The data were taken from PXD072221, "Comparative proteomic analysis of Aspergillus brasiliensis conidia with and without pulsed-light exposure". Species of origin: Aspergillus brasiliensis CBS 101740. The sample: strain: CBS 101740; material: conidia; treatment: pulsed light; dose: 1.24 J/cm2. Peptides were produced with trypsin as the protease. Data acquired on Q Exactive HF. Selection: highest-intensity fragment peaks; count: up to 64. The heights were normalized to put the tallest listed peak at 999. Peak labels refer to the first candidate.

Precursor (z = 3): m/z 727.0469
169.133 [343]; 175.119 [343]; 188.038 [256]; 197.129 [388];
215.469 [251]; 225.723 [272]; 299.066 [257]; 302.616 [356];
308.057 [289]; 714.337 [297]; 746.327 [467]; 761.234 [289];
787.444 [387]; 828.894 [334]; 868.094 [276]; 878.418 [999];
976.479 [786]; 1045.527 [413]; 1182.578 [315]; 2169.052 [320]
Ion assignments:
878.42	y(15)^2
976.48	y(17)^2
1045.53	y(9)
197.13	int VP
787.44	y(7)
169.13	int VP-CO
175.12	y(1)
828.89	y(14)^2
1182.58	y(10)
Plausible peptides:
  KVPVVNSSWHEENGQTVIR	0.90
Formula: C95H151N29O30 | Intensity explained: 56% | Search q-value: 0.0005 | From protein: Acetyltransferase component of pyruvate dehydrogenase complex (ASPBRDRAFT_42030, A0A1L9UKU3)